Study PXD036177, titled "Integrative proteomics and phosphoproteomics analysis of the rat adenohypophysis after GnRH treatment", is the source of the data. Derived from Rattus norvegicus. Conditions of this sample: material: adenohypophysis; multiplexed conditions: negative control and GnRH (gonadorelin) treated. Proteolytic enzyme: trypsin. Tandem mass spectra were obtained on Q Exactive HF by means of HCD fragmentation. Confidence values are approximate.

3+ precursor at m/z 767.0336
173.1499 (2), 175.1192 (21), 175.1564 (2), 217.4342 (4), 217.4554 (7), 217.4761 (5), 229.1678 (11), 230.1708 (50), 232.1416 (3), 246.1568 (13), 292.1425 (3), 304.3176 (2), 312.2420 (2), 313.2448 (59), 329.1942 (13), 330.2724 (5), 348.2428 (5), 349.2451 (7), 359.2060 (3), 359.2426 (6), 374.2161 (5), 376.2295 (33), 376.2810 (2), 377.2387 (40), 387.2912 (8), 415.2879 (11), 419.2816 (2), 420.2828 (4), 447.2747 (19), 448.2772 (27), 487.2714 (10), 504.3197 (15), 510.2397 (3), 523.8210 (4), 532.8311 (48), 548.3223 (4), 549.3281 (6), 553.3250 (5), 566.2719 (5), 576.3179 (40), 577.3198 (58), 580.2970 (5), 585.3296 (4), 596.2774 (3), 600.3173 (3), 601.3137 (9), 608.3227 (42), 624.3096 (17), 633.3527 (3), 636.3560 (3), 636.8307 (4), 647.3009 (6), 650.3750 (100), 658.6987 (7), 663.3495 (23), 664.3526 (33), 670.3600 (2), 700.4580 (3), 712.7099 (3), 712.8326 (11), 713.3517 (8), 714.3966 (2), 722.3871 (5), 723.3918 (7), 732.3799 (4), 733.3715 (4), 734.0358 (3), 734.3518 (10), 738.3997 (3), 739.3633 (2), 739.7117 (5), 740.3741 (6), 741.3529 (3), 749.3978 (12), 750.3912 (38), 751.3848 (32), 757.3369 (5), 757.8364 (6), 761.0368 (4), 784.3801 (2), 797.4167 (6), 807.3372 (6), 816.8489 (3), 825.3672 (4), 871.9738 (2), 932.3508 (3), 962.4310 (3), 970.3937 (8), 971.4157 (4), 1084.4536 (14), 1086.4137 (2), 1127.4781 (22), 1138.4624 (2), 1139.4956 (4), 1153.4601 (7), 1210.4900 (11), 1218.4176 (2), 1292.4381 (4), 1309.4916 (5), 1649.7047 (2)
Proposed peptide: [TMT6plex]-EQC[Carbamidomethyl]C[Carbamidomethyl]YNC[Trioxidation]GK[TMT6plex]PGHLAR (90%)
Chemical formula: C88[13C]8H153N27[15N]2O30S3 | Error: +3.5 ppm | Matched intensity: 33% | Bonds covered: 13 of 14 | Measured neutral mass: 2298.079 Da
Fragment ions: 650.3750 = y6; 230.1708 = tag ion; 532.8311 = y8^2; 608.3227 = y9^2; 175.1192 = y1; 504.3197 = y7^2; 1084.4536 = b6; 246.1568 = y2; 487.2714 = b2; 970.3937 = b5; 359.2426 = y3; 647.3009 = b3; 807.3372 = b4; 553.3250 = y5; 825.3672 = b9^2; 761.0368 = prec-H2O^3; 1292.4381 = b8; 292.1425 = int. PGH; 633.3527 = y6-NH3; 816.8489 = b9-NH3^2; 962.4310 = b12-NH3^2; 359.2060 = b1; 1218.4176 = b7-NH3; 1649.7047 = b9